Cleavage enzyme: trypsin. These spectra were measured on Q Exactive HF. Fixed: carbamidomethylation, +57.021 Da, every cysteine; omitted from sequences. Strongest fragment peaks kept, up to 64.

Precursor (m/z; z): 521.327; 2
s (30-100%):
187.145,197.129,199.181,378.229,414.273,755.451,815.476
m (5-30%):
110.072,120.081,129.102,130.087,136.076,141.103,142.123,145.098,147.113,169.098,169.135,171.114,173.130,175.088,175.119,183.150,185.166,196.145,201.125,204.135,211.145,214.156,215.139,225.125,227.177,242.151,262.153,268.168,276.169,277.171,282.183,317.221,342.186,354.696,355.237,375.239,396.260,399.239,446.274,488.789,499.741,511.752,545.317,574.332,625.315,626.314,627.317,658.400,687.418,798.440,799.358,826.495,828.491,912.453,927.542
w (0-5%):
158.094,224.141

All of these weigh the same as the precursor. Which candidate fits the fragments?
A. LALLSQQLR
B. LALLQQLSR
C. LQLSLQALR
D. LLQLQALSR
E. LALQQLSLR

Result: D, LLQLQALSR.

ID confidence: near certain
What each peak is: y1 (175.119); y2 (262.153); y3 (375.239); y4 (446.274); y5 (574.332); y6 (687.418); y7 (815.476); b2 (227.177); b3 (355.237); y1-NH3 (158.094); y7-H2O^2 (399.239); a2 (199.181)